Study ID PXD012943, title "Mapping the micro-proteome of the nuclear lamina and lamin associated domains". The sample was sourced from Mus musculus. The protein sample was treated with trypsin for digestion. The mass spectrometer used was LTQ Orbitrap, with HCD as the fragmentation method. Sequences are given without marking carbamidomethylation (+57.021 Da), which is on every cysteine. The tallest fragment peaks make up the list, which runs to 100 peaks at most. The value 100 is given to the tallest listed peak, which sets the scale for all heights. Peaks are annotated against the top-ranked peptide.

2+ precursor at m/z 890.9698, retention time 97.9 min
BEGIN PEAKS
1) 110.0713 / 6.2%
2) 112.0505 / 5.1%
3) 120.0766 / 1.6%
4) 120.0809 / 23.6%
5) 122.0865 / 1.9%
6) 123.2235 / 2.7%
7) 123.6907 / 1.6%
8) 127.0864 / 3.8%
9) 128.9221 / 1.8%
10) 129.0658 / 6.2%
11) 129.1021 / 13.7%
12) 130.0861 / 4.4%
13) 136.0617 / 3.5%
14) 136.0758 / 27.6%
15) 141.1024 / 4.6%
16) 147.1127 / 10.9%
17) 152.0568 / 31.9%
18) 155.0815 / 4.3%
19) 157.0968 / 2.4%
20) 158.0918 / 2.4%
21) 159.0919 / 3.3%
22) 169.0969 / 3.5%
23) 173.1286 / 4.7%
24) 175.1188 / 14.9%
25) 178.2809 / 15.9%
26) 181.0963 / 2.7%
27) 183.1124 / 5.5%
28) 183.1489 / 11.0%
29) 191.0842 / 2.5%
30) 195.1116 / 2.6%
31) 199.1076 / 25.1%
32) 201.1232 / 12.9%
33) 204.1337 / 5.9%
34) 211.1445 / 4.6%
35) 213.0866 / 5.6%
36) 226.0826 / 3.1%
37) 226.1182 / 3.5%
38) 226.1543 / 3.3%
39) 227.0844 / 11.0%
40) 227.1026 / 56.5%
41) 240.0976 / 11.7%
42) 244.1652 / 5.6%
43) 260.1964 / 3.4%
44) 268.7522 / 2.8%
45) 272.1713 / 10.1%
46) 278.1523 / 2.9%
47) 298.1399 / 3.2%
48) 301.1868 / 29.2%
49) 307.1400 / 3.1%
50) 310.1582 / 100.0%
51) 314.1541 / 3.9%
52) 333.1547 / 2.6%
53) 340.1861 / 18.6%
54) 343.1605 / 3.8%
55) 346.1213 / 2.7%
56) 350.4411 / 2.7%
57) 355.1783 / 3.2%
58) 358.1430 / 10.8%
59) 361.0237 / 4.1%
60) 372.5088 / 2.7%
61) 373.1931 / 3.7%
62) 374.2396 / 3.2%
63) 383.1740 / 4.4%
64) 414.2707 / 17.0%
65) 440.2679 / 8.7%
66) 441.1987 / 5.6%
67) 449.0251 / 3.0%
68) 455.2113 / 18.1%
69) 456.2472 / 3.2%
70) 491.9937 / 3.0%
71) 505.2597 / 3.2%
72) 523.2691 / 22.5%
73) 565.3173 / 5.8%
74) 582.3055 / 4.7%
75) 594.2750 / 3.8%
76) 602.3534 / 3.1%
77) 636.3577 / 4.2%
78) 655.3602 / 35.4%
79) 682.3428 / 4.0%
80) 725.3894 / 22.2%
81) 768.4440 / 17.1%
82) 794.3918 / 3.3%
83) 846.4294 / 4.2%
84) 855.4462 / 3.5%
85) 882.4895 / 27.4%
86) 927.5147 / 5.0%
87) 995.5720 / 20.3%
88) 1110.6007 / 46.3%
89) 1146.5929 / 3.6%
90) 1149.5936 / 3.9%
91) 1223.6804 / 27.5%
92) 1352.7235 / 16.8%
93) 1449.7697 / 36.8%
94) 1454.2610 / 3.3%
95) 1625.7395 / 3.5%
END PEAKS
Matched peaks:
y1: 147.1127
y2: 244.1652
y3: 301.1868
y4: 655.3602
y5: 768.4440
y6: 882.4895
y7: 995.5720
y8: 1110.6007
y9: 1223.6804
y10: 1352.7235
y11: 1449.7697
y11²⁺: 725.3894
b2: 201.1232
y1-H2O: 129.1021
y1-NH3: 130.0861
y2-H2O: 226.1543
b2-H2O: 183.1124
b3-H2O: 314.1541
a2: 173.1286
internal PEI: 340.1861
internal DLN: 343.1605
internal MPE: 358.1430
internal PEID: 455.2113
internal IDLN: 456.2472
internal NLK(bio): 582.3055
internal PEIDLN: 682.3428
Candidate peptides:
1) ISMPEIDLNLK(bio)GPK | 0.90
PTMs: biotinylation on K11 | Chemical formula: C79H133N19O23S2 | Error: -0.7 ppm | Intensity explained: 41% | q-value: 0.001 | Order not shown by the fragments: I1-S2